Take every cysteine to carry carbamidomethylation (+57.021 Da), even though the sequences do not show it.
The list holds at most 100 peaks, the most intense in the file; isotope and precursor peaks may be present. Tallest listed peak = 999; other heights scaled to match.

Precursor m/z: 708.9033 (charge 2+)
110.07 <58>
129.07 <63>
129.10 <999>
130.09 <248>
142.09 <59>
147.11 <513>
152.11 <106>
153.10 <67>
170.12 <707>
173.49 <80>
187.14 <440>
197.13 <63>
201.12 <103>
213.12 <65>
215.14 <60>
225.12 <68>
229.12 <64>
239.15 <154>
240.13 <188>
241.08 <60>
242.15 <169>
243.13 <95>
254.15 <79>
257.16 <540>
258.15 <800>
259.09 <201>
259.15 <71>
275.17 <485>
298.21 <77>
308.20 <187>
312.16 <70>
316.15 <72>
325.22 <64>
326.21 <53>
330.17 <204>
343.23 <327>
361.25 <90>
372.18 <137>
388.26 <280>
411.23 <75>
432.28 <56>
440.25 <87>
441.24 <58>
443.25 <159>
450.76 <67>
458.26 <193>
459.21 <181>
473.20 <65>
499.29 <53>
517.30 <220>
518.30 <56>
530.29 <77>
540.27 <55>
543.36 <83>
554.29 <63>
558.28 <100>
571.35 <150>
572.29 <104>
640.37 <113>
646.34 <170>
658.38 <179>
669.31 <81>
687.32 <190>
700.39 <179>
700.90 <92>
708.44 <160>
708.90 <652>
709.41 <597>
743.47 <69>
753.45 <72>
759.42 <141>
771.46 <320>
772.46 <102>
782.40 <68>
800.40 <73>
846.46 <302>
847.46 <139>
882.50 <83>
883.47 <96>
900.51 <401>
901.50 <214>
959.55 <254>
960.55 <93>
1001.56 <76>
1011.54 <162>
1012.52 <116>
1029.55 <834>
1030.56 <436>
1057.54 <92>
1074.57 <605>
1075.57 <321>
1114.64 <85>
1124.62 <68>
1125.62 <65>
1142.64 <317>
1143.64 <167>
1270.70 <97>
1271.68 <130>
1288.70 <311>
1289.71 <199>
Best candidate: KK[hydroxyisobutyryl]DLSLEEIQK
Confidence: very likely, 90%
Modified residues: hydroxyisobutyrylation on K2 | Monoisotopic mass: 1415.7872 Da | Backbone bonds with an ion: 10 of 10 | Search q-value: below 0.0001 | Neutral mass: 1415.792 Da
Peak assignments: y1-H2O at 129.10, b8 at 1029.55, y2-NH3 at 258.15, p^2 at 708.90, y9 at 1074.57, p^2+i at 709.41, y2-H2O at 257.16, y1 at 147.11, y2 at 275.17, b8+i at 1030.56, b7 at 900.51, b2 at 343.23, y9+i at 1075.57, b6 at 771.46, b9 at 1142.64, y10 at 1288.70, y7 at 846.46, y3 at 388.26, y8 at 959.55, y1-NH3 at 130.09, y4 at 517.30, int(K[hydroxyisobutyryl]D) at 330.17, int(EE) at 259.09, y10+i at 1289.71, b3 at 458.26, int(SLEE) at 459.21, b5 at 658.38, p-NH3^2 at 700.39, y5 at 646.34, int(IQ) at 242.15, b9+i at 1143.64, b8-H2O at 1011.54, int(K[hydroxyisobutyryl]DL) at 443.25, b4 at 571.35, y6 at 759.42, y7+i at 847.46, int(LEE) at 372.18, y10-NH3 at 1271.68, b8-NH3 at 1012.52, b5-H2O at 640.37, int(LS) at 201.12, b6+i at 772.46, b10 at 1270.70, b7-NH3 at 883.47, int(LE) at 243.13, y8+i at 960.55, y9-NH3 at 1057.54, p-NH3^2+i at 700.90, b3-H2O at 440.25, a9 at 1114.64, a4 at 543.36, b7-H2O at 882.50, int(K[hydroxyisobutyryl]DLS) at 530.29, a8 at 1001.56, b6-H2O at 753.45, int(DLS) at 316.15, y2-NH3+i at 259.15, a6 at 743.47, b9-H2O at 1124.62, int(LE-H2O) at 225.12, b7^2 at 450.76, b9-H2O+i at 1125.62, int(DL) at 229.12, b2-H2O at 325.22, int(EE-H2O) at 241.08, int(LE-CO) at 215.14, b3-NH3 at 441.24, y4+i at 518.30, y4-H2O at 499.29, b2-NH3 at 326.21

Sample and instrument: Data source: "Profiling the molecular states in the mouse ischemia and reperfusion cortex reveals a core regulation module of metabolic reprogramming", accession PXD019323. The sample was sourced from Mus musculus. The digest was prepared with trypsin. Fragmentation was carried out by HCD, with Q Exactive Plus as the instrument.